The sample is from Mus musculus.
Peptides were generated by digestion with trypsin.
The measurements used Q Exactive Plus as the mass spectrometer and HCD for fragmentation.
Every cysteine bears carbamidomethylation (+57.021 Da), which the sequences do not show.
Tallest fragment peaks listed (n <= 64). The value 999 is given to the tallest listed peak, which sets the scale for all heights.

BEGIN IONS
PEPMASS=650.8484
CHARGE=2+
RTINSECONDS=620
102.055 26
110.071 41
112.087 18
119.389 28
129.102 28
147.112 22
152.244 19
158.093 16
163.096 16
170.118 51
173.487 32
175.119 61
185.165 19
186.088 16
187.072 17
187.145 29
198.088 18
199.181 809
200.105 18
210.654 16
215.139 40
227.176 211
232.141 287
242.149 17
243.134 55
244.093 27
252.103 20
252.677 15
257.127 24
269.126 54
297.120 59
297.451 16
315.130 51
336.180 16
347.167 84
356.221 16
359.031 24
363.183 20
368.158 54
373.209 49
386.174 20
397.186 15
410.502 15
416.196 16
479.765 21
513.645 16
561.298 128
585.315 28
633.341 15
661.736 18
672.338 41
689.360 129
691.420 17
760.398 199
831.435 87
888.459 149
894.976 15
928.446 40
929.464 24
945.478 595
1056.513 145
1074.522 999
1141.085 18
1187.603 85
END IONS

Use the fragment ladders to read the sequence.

Precursor m/z = 650.8484, charge = 2+, neutral mass = 1299.682 Da.

The y ions, taken from the C-terminus, build up from water plus a proton (19.018):
y1 175.119: +156.101 = R
y2 232.141: +57.022 = G
y3 347.167: +115.026 = D
y ion 561.298: +214.131 = a gap consistent with L/I + T
y ion 689.360: +128.062 = Q
y ion 760.398: +71.038 = A
y ion 831.435: +71.037 = A
y ion 888.459: +57.024 = G
y ion 945.478: +57.019 = G
y ion 1074.522: +129.044 = E
y ion 1187.603: +113.081 = L/I
Mass difference, last y ion to MH+: 113.09 = L/I

b ladder as read from the N-terminus, with a proton (1.007) as the base:
b2 227.176: +226.169 = a mass that would fit L/I + L/I
b3 356.221: +129.045 = E

Putting the steps together: LLEGGAAQ(214.131 Da)DGR. This is not a full sequence. Leu and Ile weigh the same, so both are written L.

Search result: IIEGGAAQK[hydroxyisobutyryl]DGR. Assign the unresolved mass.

214.131: K[hydroxyisobutyryl], 214.132 by calculation
Its calculated mass is 1299.678 Da, and the precursor gives 1299.682.

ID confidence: probable
Peak annotations:
| m/z | ion |
|---|---|
| 175.119 | y1 |
| 232.141 | y2 |
| 347.167 | y3 |
| 561.298 | y4 |
| 689.360 | y5 |
| 760.398 | y6 |
| 831.435 | y7 |
| 888.459 | y8 |
| 945.478 | y9 |
| 1074.522 | y10 |
| 1187.603 | y11 |
| 227.176 | b2 |
| 356.221 | b3 |
| 158.093 | y1-NH3 |
| 672.338 | y5-NH3 |
| 928.446 | y9-NH3 |
| 1056.513 | y10-H2O |
| 199.181 | a2 |
| 186.088 | int. GGA |
| 187.072 | int. EG |
| 200.105 | int. AQ |
| 215.139 | int. IE-CO |
| 243.134 | int. IE |
| 244.093 | int. EGG |
| 257.127 | int. GGAA |
| 315.130 | int. EGGA |
| 102.055 | E immonium |
| 112.087 | R-NH3 immonium |